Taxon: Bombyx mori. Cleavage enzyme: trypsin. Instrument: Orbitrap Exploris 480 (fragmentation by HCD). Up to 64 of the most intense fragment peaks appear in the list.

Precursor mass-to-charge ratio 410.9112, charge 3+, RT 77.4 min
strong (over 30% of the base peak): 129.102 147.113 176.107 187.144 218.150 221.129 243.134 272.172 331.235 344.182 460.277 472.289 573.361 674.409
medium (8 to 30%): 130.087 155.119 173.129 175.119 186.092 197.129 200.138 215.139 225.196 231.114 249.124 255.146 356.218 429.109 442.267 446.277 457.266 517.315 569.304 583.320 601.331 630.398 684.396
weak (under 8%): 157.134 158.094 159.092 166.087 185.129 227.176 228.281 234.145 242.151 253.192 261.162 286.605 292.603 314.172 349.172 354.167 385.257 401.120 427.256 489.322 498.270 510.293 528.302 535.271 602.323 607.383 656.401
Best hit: KFAVALESIPR
P(correct): 99%
Elemental formula: C57H95N15O15; Precursor mass error: -1.2 ppm; Matched intensity: 18%; Backbone bonds with an ion: 7 of 10; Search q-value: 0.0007; Source protein: T-complex protein 1 subunit theta (791084, A1YM11); Organism: Bombyx mori; Precursor neutral mass: 1229.712 Da; Order not fixed by the main ion series: K1-V4
Fragment ions:
- 472.289: y4
- 272.172: y2
- 255.146: y2-NH3
- 601.331: y5
- 175.119: y1
- 517.315: b5
- 583.320: y5-H2O
- 446.277: b4
- 630.398: b6
- 489.322: a5
- 385.257: y3
- 158.094: y1-NH3